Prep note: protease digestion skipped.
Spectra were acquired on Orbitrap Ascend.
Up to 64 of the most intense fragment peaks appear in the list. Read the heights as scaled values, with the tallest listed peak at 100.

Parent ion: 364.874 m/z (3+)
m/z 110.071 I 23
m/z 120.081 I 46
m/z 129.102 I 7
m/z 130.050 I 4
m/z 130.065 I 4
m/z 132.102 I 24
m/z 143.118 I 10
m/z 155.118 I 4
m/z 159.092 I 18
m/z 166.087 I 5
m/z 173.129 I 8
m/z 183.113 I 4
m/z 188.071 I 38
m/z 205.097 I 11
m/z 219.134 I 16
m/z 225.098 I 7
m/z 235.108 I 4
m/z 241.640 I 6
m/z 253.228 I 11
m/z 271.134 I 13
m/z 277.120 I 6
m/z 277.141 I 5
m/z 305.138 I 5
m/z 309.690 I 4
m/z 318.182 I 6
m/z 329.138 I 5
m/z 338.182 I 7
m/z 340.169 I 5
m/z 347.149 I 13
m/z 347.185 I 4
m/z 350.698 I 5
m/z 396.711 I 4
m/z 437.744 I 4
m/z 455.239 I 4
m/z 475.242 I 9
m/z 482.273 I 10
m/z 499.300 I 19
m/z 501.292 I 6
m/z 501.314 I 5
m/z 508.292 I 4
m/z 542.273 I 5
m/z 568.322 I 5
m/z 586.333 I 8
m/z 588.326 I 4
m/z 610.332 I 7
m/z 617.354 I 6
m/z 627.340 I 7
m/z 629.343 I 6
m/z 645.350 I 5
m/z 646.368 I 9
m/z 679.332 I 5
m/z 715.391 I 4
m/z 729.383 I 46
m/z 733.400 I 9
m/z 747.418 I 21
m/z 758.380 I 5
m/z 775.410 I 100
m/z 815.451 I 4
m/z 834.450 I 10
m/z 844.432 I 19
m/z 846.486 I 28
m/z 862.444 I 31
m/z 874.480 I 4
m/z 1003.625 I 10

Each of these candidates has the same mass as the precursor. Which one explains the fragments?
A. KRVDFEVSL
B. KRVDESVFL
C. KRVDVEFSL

A; KRVDFEVSL. Matched b and y fragment ions: 7 for A, 2 for B and 5 for C.

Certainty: 0.99
Matched peaks:
120.081  Imm-F
132.102  y1
219.134  y2
241.640  b4-NH3 2+
437.744  b7 2+
482.273  b4-NH3
499.300  b4
629.343  b5-NH3
646.368  b5
747.418  a6
758.380  b6-NH3
775.410  b6
846.486  a7
874.480  b7